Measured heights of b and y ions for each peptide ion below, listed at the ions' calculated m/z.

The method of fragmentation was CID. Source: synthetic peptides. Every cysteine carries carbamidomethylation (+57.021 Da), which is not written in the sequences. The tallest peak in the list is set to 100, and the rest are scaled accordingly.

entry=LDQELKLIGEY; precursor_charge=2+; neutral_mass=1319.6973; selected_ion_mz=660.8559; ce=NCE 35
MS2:
311.12 | 3 = y2
357.18 | 3 = b3
368.15 | 13 = y3
477.29 | 2 = b8 2+
481.23 | 8 = y4
482.77 | 5 = y8 2+
486.22 | 5 = b4
505.80 | 8 = b9 2+
546.80 | 24 = y9 2+
570.32 | 100 = b10 2+
594.31 | 9 = y5
599.30 | 16 = b5
604.31 | 11 = y10 2+
722.41 | 13 = y6
727.40 | 4 = b6
835.49 | 7 = y7
840.48 | 7 = b7
953.57 | 66 = b8
964.53 | 4 = y8
1010.59 | 10 = b9
1092.59 | 3 = y9
1139.63 | 42 = b10

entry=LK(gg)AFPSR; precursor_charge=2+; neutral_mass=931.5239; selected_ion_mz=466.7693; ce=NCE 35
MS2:
175.12 | 2 = y1
253.64 | 12 = y4 2+
262.15 | 2 = y2
356.23 | 19 = b2
359.20 | 31 = y3
410.23 | 27 = y6 2+
427.27 | 12 = b3
506.27 | 23 = y4
574.33 | 14 = b4
577.31 | 100 = y5
671.39 | 1 = b5
758.42 | 1 = b6
819.45 | 2 = y6

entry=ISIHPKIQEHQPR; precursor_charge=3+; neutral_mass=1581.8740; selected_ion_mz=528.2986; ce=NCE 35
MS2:
175.12 | 5 = y1
201.12 | 3 = b2
226.14 | 2 = b4 2+
269.15 | 6 = y4 2+
272.17 | 15 = y2
314.21 | 2 = b3
338.71 | 4 = b6 2+
395.25 | 1 = b7 2+
397.70 | 1 = y6 2+
400.23 | 10 = y3
451.27 | 18 = b4
454.24 | 9 = y7 2+
459.28 | 3 = b8 2+
518.29 | 7 = y8 2+
537.29 | 10 = y4
548.32 | 12 = b5
566.81 | 100 = y9 2+
592.33 | 13 = b10 2+
635.34 | 57 = y10 2+
656.36 | 29 = b11 2+
666.33 | 8 = y5
676.41 | 2 = b6
691.89 | 19 = y11 2+
704.89 | 11 = b12 2+
735.40 | 18 = y12 2+
794.39 | 5 = y6
907.47 | 4 = y7
1035.57 | 3 = y8
1046.60 | 1 = b9
1132.62 | 3 = y9

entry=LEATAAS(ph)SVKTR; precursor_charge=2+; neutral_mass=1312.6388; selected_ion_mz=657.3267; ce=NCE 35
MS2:
243.13 | 28 = b2
276.17 | 29 = y2
314.17 | 23 = b3
379.18 | 8 = y6 2+
404.26 | 24 = y3
414.70 | 2 = y7 2+
415.22 | 16 = b4
450.22 | 13 = y8 2+
486.26 | 22 = b5
500.74 | 54 = y9 2+
503.33 | 13 = y4
519.75 | 37 = b10 2+
536.26 | 81 = y10 2+
557.29 | 36 = b6
570.27 | 12 = b11 2+
590.36 | 100 = y5
600.78 | 4 = y11 2+
724.29 | 2 = b7
757.36 | 33 = y6
811.32 | 1 = b8
828.40 | 36 = y7
899.43 | 24 = y8
910.39 | 4 = b9
1000.48 | 15 = y9
1038.49 | 5 = b10
1071.52 | 13 = y10
1139.53 | 6 = b11

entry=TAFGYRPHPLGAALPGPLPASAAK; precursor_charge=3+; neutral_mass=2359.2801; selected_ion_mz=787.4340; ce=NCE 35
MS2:
511.31 | 3 = y11 2+
599.31 | 1 = b11 2+
634.83 | 8 = b12 2+
657.39 | 7 = y7
696.35 | 3 = b6
715.92 | 3 = y16 2+
754.45 | 8 = y8
775.42 | 1 = b15 2+
803.93 | 7 = b16 2+
811.47 | 8 = y9
908.52 | 100 = y10
911.03 | 3 = y19 2+
930.46 | 14 = b8
1021.60 | 14 = y11
1092.64 | 4 = y12
1094.60 | 4 = y22 2+
1107.59 | 3 = b23 2+
1220.70 | 4 = y14
1339.69 | 3 = b13
1452.77 | 12 = b14

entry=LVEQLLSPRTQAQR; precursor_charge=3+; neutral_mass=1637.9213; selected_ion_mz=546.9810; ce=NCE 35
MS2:
213.16 | 7 = b2
342.20 | 2 = b3
428.74 | 9 = y7 2+
470.26 | 3 = b4
472.26 | 36 = y8 2+
518.81 | 2 = b9 2+
528.80 | 21 = y9 2+
583.34 | 6 = b5
585.34 | 10 = y10 2+
649.37 | 16 = y11 2+
696.43 | 15 = b6
713.89 | 100 = y12 2+
763.43 | 6 = y13 2+
783.46 | 2 = b7

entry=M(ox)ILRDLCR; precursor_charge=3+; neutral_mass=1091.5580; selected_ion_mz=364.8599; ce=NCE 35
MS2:
261.13 | 6 = b2
323.17 | 3 = b5 2+
335.15 | 15 = y2
416.73 | 100 = y6 2+
473.27 | 24 = y7 2+

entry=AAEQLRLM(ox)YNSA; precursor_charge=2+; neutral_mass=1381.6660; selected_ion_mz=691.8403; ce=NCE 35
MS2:
272.12 | 2 = b3
291.13 | 3 = y3
400.18 | 2 = b4
454.19 | 13 = y4
465.25 | 3 = b8 2+
492.25 | 1 = y8 2+
513.27 | 7 = b5
546.78 | 5 = b9 2+
556.28 | 4 = y9 2+
601.23 | 11 = y5
603.80 | 47 = b10 2+
620.80 | 9 = y10 2+
647.32 | 100 = b11 2+
656.32 | 17 = y11 2+
669.37 | 33 = b6
714.31 | 10 = y6
782.45 | 17 = b7
870.41 | 13 = y7
929.49 | 50 = b8
983.50 | 6 = y8
1092.55 | 22 = b9
1111.56 | 3 = y9
1206.59 | 4 = b10

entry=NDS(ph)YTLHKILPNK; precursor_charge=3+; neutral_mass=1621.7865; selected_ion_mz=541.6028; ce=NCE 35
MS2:
230.08 | 23 = b2
356.74 | 23 = y6 2+
358.21 | 35 = y3
397.08 | 8 = b3
425.27 | 27 = y7 2+
456.17 | 12 = b7 2+
471.29 | 100 = y4
481.81 | 15 = y8 2+
520.22 | 27 = b8 2+
532.33 | 96 = y9 2+
576.76 | 8 = b9 2+
584.38 | 38 = y5
613.87 | 73 = y10 2+
633.30 | 12 = b10 2+
661.19 | 4 = b5
681.83 | 8 = b11 2+
697.37 | 62 = y11 2+
712.47 | 12 = y6
738.85 | 12 = b12 2+
754.88 | 23 = y12 2+